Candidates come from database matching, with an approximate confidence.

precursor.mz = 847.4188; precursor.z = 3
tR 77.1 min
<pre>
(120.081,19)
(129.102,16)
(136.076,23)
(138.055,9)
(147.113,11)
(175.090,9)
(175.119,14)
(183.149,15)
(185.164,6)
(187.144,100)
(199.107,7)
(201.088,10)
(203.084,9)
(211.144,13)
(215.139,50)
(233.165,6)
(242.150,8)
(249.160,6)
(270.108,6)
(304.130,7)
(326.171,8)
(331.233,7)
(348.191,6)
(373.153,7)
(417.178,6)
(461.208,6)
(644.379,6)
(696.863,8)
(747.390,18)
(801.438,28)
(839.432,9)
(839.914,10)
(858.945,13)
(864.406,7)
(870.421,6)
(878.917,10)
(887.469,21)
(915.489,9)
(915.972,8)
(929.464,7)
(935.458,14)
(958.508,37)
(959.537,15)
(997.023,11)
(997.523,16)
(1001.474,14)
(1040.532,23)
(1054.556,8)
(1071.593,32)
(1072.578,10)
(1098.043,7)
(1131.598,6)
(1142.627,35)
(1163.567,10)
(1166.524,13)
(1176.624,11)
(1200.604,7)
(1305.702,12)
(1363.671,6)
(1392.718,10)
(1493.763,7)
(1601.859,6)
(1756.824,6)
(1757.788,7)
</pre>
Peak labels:
y1 147.113
y3 331.233
y9 1001.474
y11 1200.604
y12 1363.671
y15 1756.824
y15^2 878.917
y16^2 935.458
y18^2 1040.532
y19^2 1098.043
y20^2 1163.567
b2 215.139
b4 461.208
y1-H2O 129.102
a2 187.144
DPI internal 326.171
imm Y 136.076
Proposed peptides: {"TLMDPIITEYYAKHTADMDALK": "99%"}
Formula: C113H178N26O36S2; Mass error: +0.3 ppm; Matched intensity: 37%; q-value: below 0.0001; Source protein: Apolipoprotein A-I (LOC127362115, A0A8P4GDQ8); Residues: 137-158; Measured neutral mass: 2539.235 Da

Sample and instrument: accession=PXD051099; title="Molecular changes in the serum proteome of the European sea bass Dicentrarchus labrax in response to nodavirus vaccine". Organism of origin: Dicentrarchus labrax. For digestion, trypsin was used. Acquisition was done on Orbitrap Exploris 480.